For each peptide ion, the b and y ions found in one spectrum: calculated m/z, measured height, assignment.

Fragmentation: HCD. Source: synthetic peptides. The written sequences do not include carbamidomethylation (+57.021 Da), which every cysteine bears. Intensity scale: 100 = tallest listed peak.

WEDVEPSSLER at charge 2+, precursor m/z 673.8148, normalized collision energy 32
175.119	11	y1
304.162	2	y2
316.129	17	b2
344.685	2	y6++
417.246	2	y3
431.156	19	b3
504.278	3	y4
530.225	3	b4
591.310	4	y5
659.267	1	b5
688.362	100	y6
817.405	35	y7
916.473	21	y8
1031.500	54	y9
1160.543	17	y10

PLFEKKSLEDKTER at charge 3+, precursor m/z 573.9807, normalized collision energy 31
175.119	17	y1
211.144	27	b2
304.162	7	y2
324.669	7	y5++
358.213	7	b3
405.209	10	y3
487.255	3	b4
489.249	7	y8++
533.304	13	y4
536.805	7	b9++
553.296	10	y9++
594.319	7	b10++
617.344	27	y10++
648.331	13	y5
681.865	20	y11++
755.399	100	y12++
777.374	10	y6
811.941	40	y13++
890.458	7	y7
977.490	17	y8
1105.585	7	y9

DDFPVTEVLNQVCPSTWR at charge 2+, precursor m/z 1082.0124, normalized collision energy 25
175.119	8	y1
361.198	9	y2
378.130	9	b3
462.246	8	y3
475.182	12	b4
549.278	3	y4
574.251	11	b5
646.331	98	y5
675.298	9	b6
804.341	15	b7
806.361	100	y6
893.451	81	y15++
903.409	36	b8
905.430	38	y7
966.985	20	y16++
1016.494	24	b9
1033.488	27	y8
1130.536	12	b10
1147.531	64	y9
1258.595	16	b11
1260.615	54	y10
1357.663	25	b12
1359.684	26	y11
1488.726	16	y12
1517.694	15	b13
1589.774	21	y13